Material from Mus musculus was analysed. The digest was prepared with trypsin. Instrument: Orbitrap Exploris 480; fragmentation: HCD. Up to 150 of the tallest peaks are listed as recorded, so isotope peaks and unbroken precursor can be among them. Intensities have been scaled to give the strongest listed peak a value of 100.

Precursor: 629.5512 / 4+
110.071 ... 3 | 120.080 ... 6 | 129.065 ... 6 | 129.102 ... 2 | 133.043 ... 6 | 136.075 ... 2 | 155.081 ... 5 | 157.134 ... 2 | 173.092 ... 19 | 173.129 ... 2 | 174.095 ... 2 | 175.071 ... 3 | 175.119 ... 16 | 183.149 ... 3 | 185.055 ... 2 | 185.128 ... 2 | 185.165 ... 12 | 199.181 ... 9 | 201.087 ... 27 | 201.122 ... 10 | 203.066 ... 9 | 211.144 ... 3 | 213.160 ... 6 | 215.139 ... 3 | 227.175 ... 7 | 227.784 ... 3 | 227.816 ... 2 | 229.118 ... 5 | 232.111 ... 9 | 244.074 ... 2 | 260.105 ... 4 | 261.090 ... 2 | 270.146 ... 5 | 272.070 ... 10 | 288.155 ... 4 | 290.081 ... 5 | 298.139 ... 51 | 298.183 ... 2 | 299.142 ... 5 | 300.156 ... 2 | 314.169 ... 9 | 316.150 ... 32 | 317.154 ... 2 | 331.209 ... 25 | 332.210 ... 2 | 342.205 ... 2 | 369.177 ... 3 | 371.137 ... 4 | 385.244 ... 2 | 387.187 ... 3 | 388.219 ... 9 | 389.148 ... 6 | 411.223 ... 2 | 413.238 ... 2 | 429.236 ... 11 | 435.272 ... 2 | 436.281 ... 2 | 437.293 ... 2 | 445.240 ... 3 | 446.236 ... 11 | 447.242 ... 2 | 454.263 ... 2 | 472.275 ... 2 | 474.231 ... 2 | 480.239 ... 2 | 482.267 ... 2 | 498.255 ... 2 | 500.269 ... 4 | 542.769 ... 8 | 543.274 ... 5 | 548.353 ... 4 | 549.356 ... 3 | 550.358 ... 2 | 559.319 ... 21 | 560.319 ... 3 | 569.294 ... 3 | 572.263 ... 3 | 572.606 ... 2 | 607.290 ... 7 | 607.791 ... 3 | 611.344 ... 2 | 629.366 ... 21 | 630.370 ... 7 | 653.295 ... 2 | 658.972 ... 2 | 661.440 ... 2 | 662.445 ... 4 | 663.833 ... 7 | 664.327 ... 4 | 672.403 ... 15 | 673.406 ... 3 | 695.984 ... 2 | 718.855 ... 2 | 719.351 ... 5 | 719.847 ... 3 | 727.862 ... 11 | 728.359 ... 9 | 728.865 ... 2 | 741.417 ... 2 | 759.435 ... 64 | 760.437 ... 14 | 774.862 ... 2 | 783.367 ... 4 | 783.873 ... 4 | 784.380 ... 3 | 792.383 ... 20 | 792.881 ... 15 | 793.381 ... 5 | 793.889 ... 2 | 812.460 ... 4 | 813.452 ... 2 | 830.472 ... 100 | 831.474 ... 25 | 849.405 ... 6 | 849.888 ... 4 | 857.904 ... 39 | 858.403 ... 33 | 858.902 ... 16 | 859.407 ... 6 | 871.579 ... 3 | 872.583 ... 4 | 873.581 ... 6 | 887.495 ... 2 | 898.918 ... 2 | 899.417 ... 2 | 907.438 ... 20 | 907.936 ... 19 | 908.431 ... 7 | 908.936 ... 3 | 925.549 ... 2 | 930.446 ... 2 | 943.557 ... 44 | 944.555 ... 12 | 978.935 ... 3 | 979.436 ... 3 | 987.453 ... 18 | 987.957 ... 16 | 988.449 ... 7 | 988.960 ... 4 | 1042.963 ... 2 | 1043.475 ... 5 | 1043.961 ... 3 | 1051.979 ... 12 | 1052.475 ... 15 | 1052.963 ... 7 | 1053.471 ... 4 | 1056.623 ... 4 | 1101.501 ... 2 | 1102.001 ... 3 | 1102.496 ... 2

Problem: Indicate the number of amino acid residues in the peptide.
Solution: Peptide length = 20 residues.

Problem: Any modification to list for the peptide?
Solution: Yes. To report: carbamidomethylation on C6.

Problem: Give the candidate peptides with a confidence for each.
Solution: {"AEIVEC[Carbamidomethyl]VMEQLEHMEENLRR": 0.99}

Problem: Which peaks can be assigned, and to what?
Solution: 110.071 = imm(H); 133.043 = imm(C(cam)); 173.092 = a2; 174.095 = a2 isotope; 175.119 = y1; 201.087 = b2; 314.169 = b3; 342.205 = int. EIV; 371.137 = int. VEC[Carbamidomethyl]-H2O; 385.244 = a4; 389.148 = int. VEC[Carbamidomethyl]; 413.238 = b4; 542.769 = y8^2; 543.274 = y8^2 isotope; 607.290 = y9^2; 607.791 = y9^2 isotope; 663.833 = y10^2; 718.855 = y11-H2O^2; 719.351 = y11-NH3^2; 719.847 = y11-NH3^2 isotope; 727.862 = y11^2; 728.359 = y11^2 isotope; 728.865 = y11^2 2nd isotope; 783.367 = b7-H2O; 792.383 = y12^2; 792.881 = y12^2 isotope; 793.381 = y12^2 2nd isotope; 793.889 = y12^2 3rd isotope; 857.904 = y13^2; 858.403 = y13^2 isotope; 858.902 = y13^2 2nd isotope; 859.407 = y13^2 3rd isotope; 898.918 = y14-NH3^2; 899.417 = y14-NH3^2 isotope; 907.438 = y14^2; 907.936 = y14^2 isotope; 908.431 = y14^2 2nd isotope; 908.936 = y14^2 3rd isotope; 930.446 = y7-NH3; 978.935 = y15-NH3^2; 979.436 = y15-NH3^2 isotope; 987.453 = y15^2; 987.957 = y15^2 isotope; 1042.963 = y16-H2O^2; 1051.979 = y16^2; 1052.475 = y16^2 isotope; 1101.501 = y17^2; 1102.001 = y17^2 isotope; 1102.496 = y17^2 2nd isotope
Apparently also in the isolation window: DSLLASLLDGVR (2+), giving 203.066 = b2; 316.150 = b3; 331.209 = y3; 429.236 = b4; 446.236 = y4; 500.269 = b5; 559.319 = y5; 672.403 = y6; 759.435 = y7; 830.472 = y8; 943.557 = y9